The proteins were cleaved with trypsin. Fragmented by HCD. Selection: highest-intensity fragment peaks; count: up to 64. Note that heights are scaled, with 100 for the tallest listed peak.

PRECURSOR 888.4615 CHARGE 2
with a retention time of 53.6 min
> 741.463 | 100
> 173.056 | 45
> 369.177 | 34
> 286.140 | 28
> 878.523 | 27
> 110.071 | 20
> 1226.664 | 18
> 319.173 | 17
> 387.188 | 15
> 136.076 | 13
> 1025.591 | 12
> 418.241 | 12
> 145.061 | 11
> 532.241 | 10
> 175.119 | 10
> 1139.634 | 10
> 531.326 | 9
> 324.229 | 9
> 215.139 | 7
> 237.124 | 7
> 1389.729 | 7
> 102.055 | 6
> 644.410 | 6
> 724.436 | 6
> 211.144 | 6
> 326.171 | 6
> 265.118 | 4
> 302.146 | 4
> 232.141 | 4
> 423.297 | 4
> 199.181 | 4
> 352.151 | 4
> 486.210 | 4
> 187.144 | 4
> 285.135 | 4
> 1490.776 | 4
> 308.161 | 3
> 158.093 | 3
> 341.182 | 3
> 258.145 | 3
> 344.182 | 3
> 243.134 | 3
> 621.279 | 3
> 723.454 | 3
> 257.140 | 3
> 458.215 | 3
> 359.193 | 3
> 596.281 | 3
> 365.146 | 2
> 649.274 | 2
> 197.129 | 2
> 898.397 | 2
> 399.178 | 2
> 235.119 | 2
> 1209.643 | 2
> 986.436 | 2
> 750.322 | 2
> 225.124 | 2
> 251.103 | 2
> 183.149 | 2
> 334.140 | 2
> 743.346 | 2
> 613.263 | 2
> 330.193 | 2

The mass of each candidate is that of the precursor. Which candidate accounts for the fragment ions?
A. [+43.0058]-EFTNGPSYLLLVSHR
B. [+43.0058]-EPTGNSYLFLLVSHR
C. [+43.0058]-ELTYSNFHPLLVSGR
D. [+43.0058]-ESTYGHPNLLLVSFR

Option C, [+43.0058]-ELTYSNFHPLLVSGR. b and y ions that find a matching peak: 3 for A, 3 for B, 17 for C and 2 for D.

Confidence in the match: 0.99
Peaks accounted for: 175.119 -> y1 +R, 232.141 -> y2 +G, 319.173 -> y3 +S, 418.241 -> y4 +V, 531.326 -> y5 +L, 644.410 -> y6 +L, 741.463 -> y7 +P, 878.523 -> y8 +H, 1025.591 -> y9 +F, 1139.634 -> y10 +N, 1226.664 -> y11 +S, 1389.729 -> y12 +Y, 1490.776 -> y13 +T, 173.056 -> b1 +[+43.0058]-E, 286.140 -> b2 +L, 387.188 -> b3 +T, 898.397 -> b7, 158.093 -> y1-NH3, 302.146 -> y3-NH3, 723.454 -> y7-H2O, 724.436 -> y7-NH3, 1209.643 -> y11-NH3, 369.177 -> b3-H2O, 532.241 -> b4-H2O, 145.061 -> a1, 258.145 -> a2, 359.193 -> a3, 183.149 -> internal-PL-CO, 187.144 -> internal-LT-CO, 197.129 -> internal-LT-H2O, 211.144 -> internal-PL, 215.139 -> internal-LT, 235.119 -> internal-HP, 237.124 -> internal-TY-CO, 251.103 -> internal-YS, 257.140 -> internal-FH-CO, 265.118 -> internal-TY, 285.135 -> internal-FH, 324.229 -> internal-PLL, 334.140 -> internal-TYS-H2O, 352.151 -> internal-TYS, 365.146 -> internal-YSN, 399.178 -> internal-NFH, 423.297 -> internal-PLLV, 486.210 -> internal-SNFH, 102.055 -> Imm-E, 110.071 -> Imm-H, 136.076 -> Imm-Y